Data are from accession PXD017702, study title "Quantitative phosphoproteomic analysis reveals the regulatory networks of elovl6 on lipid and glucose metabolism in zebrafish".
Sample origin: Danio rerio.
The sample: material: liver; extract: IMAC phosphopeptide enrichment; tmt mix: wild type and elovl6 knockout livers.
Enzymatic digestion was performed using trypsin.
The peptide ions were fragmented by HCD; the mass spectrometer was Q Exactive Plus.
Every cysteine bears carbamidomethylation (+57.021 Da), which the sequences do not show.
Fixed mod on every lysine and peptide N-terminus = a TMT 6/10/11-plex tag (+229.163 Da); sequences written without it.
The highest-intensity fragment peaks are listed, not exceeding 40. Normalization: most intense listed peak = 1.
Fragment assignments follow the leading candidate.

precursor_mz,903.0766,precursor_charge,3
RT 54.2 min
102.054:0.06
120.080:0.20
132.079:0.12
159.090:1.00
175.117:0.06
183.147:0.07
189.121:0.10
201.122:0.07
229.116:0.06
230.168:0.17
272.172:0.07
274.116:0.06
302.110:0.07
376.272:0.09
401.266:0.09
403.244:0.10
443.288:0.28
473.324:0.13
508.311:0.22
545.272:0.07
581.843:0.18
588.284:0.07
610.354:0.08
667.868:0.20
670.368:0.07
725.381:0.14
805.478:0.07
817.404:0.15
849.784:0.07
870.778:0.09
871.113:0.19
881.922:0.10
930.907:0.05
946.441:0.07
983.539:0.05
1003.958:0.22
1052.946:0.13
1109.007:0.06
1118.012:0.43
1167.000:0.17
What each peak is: 159.090: imm. W; 1118.012: b19-H3PO4^2; 443.288: b2; 1003.958: b17-H3PO4^2; 508.311: b8^2; 120.080: imm. F; 667.868: b11^2; 581.843: b9^2; 230.168: cleaved tag; 1167.000: b19^2; 817.404: b14-H3PO4^2; 725.381: b12^2; 1052.946: b17^2; 881.922: b15-H3PO4^2; 189.121: y2; 403.244: b6^2; 610.354: b10^2; 946.441: b16-H3PO4^2; 302.110: DW internal; 201.122: DL-CO internal; 805.478: b6; 274.116: DW-CO internal; 102.054: imm. E; 229.116: DL internal; 930.907: b15^2
Leading candidate: GRPPPAPLFGDDS(ph)DEEDLDWLG (99%)
Molecular formula: C114[13C]4H173N27[15N]O43P; Precursor mass error: +1.0 ppm; Intensity explained: 77%; Bond coverage: 11 of 21; From protein: peptidylprolyl isomerase (fkbp15b, A0A0R4IUL0); Position in protein: 1180-1201; Organism: Danio rerio; Observed mass: 2706.208 Da; Residues whose order the peaks leave open: G1-R2, P3-A6, P7-L8, S13-E15, E16-D17, L18-D19, L21-G22